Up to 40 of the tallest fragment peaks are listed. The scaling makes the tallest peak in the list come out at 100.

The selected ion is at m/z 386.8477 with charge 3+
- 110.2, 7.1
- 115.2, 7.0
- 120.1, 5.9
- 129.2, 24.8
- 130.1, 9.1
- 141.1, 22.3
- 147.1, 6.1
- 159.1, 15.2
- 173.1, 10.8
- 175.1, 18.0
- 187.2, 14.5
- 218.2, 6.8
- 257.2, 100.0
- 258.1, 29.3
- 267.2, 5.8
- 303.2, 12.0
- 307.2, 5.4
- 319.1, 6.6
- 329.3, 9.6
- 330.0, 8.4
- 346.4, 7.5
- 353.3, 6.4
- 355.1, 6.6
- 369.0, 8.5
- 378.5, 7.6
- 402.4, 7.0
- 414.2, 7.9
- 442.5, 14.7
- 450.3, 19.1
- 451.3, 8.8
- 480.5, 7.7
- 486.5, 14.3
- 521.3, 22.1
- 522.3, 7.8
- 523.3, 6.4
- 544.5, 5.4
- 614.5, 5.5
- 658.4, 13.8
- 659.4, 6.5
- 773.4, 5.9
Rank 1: ADAQDHAFGAR
Confidence in the match: 99%
Modifications: none
Formula: C48H71N17O17
Backbone bonds with an ion: 8 of 10
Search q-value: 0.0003
Measured neutral mass: 1157.521 Da
Fragment assignments: {"y1": 175.1, "y3": 303.2, "y4": 450.3, "y5": 521.3, "y6": 658.4, "y7": 773.4, "y10++": 544.5, "b2": 187.2, "b7++": 355.1, "y8-H2O++": 442.5, "a2": 159.1, "H immonium": 110.2, "F immonium": 120.1, "y5 M+1": 522.3, "y6 M+1": 659.4}

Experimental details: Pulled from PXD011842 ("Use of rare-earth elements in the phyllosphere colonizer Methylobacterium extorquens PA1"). Organism: Methylorubrum extorquens PA1. Recorded for this sample: strain: PA1; material: bacterial cells. The proteins underwent trypsin digestion. MS/MS on Orbitrap Fusion, fragmentation by HCD. Fragment tolerance: 0.5 m/z.